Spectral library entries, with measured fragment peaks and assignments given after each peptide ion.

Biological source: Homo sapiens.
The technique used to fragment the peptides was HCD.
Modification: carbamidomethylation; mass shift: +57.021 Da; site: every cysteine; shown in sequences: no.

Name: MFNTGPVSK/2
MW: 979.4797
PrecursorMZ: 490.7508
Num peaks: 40
120.082 16 immonium F
129.104 7 y(1)-H2O
132.082 4
140.072 3
147.114 5 y(1)
169.135 4
185.094 3
201.089 7
204.137 9
206.102 26
213.089 3
216.100 4 int NT
216.136 3 y(2)-H2O
234.147 19 y(2)
238.122 3
251.124 100 a(2)
262.121 6 int FN
279.119 17 b(2)
317.222 7
327.206 3
393.163 4 b(3)
413.171 4
416.719 3 y(8)-NH3^2
424.225 3
430.271 12 y(4)
466.749 3
480.287 6
487.293 28 y(5)
551.324 16
570.329 3 y(6)-H2O
588.341 30 y(6)
662.356 3
680.368 7
684.374 12 y(7)-H2O
685.361 22 y(7)-NH3
702.385 89 y(7)
751.407 8
831.441 4 y(8)-H2O
832.434 7 y(8)-NH3
849.454 39 y(8)
Conf.: confident